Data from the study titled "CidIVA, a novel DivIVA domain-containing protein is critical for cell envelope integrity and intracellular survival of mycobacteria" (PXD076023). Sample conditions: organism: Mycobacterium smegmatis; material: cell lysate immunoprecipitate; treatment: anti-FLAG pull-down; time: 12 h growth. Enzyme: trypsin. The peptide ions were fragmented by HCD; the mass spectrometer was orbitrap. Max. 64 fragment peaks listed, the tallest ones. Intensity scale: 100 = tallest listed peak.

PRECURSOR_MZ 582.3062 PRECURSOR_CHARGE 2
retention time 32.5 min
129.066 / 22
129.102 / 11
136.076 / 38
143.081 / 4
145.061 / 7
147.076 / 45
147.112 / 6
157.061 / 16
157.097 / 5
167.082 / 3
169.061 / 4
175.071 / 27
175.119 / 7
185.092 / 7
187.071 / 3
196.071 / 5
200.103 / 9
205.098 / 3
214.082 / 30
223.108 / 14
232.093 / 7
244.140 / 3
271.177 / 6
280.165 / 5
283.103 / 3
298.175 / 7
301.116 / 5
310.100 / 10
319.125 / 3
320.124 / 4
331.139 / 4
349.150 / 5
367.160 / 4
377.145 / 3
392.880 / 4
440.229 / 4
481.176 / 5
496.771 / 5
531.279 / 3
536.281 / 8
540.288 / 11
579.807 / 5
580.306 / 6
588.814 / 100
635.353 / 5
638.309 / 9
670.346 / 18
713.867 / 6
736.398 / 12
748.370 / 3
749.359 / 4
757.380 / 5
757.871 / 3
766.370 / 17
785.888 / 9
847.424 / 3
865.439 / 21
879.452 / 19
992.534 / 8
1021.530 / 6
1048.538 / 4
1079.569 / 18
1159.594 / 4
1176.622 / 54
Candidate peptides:
- AAGIDTVVFDR (90%)
Precursor mass error: -0.3 ppm; Matched intensity: 7%; Bond coverage: 6 of 10; Precursor neutral mass: 1162.598 Da
Fragment annotation: {"y1": 175.119, "y4": 536.281, "y5": 635.353, "y6": 736.398, "y9": 1021.530, "b2": 143.081, "b3": 200.103}